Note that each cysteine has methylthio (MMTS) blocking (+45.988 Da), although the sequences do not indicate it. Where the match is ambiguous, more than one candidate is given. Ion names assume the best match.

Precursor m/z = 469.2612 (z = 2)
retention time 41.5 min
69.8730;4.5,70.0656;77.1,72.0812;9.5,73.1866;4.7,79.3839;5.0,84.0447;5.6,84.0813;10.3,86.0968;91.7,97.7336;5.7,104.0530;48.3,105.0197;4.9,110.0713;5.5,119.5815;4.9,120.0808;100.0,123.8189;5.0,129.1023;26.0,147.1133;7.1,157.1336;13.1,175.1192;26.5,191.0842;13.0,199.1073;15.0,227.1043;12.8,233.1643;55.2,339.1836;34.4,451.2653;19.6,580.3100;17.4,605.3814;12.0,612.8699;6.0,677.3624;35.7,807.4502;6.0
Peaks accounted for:
175.1192,y1+ +R
451.2653,y3+ +YL
580.3100,y4+ +E
677.3624,y5+ +P
339.1836,y5++
233.1643,a2+
199.1073,internal PE-CO
227.1043,internal PE
70.0656,imm(P)
84.0447,imm(E-H2O)
86.0968,imm(L/I)
120.0808,imm(F)
Best candidate: FLPEYLR
Estimated probability: 90%
Also possible: none close
Formula: C46H68N10O11 | Theoretical neutral mass: 936.5069 Da | Explained intensity: 72% | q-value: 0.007 | Protein's organism: Diaphorina citri | Residues whose order the peaks leave open: F1-L2, Y5-L6

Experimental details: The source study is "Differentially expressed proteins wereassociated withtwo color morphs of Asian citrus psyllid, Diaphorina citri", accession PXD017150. Organism of origin: Diaphorina citri. The study compares protein profiles of blue and non-blue (gray and yellow) color morphs of the Asian citrus psyllid, which differ in flight capacity and in how efficiently they transmit the Huanglongbing-associated bacterium. It also asks how infection with that bacterium changes the abundance of immunity-related proteins in each morph. The protease used was trypsin. The experiment used Q Exactive as its mass spectrometer.